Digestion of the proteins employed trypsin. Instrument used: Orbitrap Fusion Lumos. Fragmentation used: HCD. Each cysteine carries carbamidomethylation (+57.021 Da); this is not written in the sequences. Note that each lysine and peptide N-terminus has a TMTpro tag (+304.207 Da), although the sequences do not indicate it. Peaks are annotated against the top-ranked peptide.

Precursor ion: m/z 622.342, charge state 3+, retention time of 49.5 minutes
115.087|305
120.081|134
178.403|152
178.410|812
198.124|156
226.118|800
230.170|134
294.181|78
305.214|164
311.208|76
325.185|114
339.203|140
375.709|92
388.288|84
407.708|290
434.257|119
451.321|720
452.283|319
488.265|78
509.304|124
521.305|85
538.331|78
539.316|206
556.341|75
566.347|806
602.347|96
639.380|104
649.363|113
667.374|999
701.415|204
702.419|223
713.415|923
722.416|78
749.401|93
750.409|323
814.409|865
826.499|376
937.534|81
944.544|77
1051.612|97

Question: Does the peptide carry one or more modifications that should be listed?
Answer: Yes, this peptide has oxidation on M4.

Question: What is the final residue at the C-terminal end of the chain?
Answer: Lysine, written K.

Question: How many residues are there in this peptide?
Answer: It contains 10 residues.

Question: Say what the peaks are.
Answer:
  120.081 immonium F
  198.124 int(PQ-CO)
  226.118 int(PQ)
  305.214 whole tag
  339.203 int(PQI)
  451.321 y1
  452.283 b1
  521.305 b2-H2O
  539.316 b2
  566.347 y2
  639.380 a3
  649.363 b3-H2O
  667.374 b3
  713.415 y3
  750.409 b4-CH4SO
  814.409 b4
  826.499 y4
  937.534 y5-NH3
  1051.612 y6

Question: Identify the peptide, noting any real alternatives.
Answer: FSQM[Oxidation]PQIFDK
Confidence in the match: confident, 99%

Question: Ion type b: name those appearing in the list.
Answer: b1, b2, b3 and b4.

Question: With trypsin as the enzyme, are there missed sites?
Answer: Count: 0.